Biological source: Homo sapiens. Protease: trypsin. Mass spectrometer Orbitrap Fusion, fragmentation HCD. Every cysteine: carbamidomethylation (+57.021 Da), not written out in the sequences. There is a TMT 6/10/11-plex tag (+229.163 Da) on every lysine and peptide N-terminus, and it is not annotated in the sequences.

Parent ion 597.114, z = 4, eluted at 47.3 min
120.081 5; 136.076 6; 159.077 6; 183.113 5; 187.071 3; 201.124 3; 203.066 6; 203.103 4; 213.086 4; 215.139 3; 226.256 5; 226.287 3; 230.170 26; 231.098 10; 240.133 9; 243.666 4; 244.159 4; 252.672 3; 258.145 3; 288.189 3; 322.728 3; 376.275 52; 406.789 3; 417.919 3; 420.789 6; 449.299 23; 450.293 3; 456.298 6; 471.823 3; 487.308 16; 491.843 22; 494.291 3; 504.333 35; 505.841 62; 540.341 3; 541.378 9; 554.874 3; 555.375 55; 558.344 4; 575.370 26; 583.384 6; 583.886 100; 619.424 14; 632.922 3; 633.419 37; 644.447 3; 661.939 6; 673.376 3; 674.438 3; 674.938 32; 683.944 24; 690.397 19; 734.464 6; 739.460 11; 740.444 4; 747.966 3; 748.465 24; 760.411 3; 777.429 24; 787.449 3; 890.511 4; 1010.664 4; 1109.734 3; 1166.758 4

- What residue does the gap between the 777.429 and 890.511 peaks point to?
  Difference 113.082, in line with leucine or isoleucine (L/I) (residue mass 113.084).

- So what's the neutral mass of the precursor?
  The neutral mass is 2384.427 Da, from (m/z − 1.00728) × 4.

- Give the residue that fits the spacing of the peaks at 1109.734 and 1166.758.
  It works out to 57.024, which fits glycine (G) (residue mass 57.021).

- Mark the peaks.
  376.275: y1, 504.333: y2, 252.672: y2²⁺, 575.370: y3, 288.189: y3²⁺, 690.397: y4, 777.429: y5, 890.511: y6, 644.447: b2, 322.728: b2²⁺, 420.789: b4²⁺, 449.299: b5²⁺, 505.841: b6²⁺, 1109.734: b7, 555.375: b7²⁺, 1166.758: b8, 583.886: b8²⁺, 633.419: b9²⁺, 683.944: b10²⁺, 748.465: b11²⁺, 487.308: y2-NH3, 244.159: y2-NH3²⁺, 558.344: y3-NH3, 673.376: y4-NH3, 674.938: b10-H2O²⁺, 739.460: b11-H2O²⁺, 159.077: int. DA-CO, 183.113: int. VT-H2O, 187.071: int. DA, 201.124: int. VT, 203.066: int. SD, 203.103: int. TE-CO, 213.086: int. TE-H2O, 231.098: int. TE, 240.133: int. GVT-H2O, 258.145: int. GVT, 230.170: tag ion

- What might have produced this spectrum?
  GKPVGLVGVTELSDAQK - confident

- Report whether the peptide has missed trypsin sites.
  Zero.